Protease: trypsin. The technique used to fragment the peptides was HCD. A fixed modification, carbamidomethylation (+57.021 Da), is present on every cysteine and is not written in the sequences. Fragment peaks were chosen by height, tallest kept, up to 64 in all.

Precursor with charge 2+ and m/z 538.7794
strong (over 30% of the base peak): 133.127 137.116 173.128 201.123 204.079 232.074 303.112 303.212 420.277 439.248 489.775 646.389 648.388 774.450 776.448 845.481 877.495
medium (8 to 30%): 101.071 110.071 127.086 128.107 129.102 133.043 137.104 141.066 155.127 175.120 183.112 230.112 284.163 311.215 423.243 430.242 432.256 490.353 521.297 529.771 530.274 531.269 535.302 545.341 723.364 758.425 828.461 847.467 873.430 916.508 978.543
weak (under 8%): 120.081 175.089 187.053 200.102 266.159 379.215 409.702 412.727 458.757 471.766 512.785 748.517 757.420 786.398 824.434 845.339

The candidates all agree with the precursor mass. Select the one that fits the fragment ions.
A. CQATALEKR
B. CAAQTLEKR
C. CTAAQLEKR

Answer: B
Number of matched b and y ions: 6 for A, 12 for B and 6 for C.

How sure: very high, 99%
Assignments:
101.071	imm. Q
133.043	a1
175.120	y1
204.079	a2
232.074	b2
303.112	b3
303.212	y2
379.215	y6-NH3^2
423.243	y7^2
432.256	y3
458.757	y8^2
529.771	p-H2O^2
530.274	p-NH3^2
545.341	y4
646.389	y5
757.420	y6-NH3
774.450	y6
828.461	y7-NH3
845.481	y7
916.508	y8